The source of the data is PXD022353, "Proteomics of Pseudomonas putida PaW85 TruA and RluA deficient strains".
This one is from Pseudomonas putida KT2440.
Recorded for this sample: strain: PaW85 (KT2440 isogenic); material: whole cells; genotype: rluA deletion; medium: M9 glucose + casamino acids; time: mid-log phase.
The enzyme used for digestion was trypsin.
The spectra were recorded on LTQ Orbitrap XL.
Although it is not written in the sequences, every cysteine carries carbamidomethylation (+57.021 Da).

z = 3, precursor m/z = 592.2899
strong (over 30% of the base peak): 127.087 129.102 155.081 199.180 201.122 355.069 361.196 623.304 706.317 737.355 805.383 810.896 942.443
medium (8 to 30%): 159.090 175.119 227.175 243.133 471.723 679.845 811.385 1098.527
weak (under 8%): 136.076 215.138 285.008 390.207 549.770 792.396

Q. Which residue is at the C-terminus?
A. Arginine, written R.

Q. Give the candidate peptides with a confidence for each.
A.
1. GPFDLFGVHVDTEWR | 99%

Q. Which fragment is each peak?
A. 175.119 = y1+, 361.196 = y2+, 706.317 = y5+, 805.383 = y6+, 942.443 = y7+, 471.723 = y7++, 1098.527 = y9+, 549.770 = y9++, 623.304 = y10++, 679.845 = y11++, 737.355 = y12++, 810.896 = y13++, 155.081 = b2+, 127.087 = a2+, 159.090 = W immonium